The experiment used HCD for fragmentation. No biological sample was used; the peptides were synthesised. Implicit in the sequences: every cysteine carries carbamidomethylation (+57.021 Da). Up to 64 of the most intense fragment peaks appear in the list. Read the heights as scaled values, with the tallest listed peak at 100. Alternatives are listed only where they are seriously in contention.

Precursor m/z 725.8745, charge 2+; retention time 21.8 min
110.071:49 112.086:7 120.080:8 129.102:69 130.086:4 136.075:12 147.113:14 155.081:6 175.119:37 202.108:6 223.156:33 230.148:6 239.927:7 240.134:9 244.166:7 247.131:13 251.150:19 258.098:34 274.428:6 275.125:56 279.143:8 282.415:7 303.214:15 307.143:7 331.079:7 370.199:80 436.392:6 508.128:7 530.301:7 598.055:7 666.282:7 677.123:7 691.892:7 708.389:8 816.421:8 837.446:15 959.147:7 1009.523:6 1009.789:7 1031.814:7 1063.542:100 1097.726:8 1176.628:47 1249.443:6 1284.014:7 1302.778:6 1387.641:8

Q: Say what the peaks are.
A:
y1	175.119
y2	303.214
y6	837.446
y8	1063.542
y9	1176.628
b2	275.125
b3-H2O	370.199
a2	247.131
int. HL-CO	223.156
int. HL	251.150
immonium H	110.071
immonium R-NH3	112.086
immonium Y	136.075

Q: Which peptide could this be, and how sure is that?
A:
#1 HHLPEEYLEKR | 99%

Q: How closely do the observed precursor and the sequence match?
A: A theoretical m/z of 725.8755 puts the error at -1.4 ppm.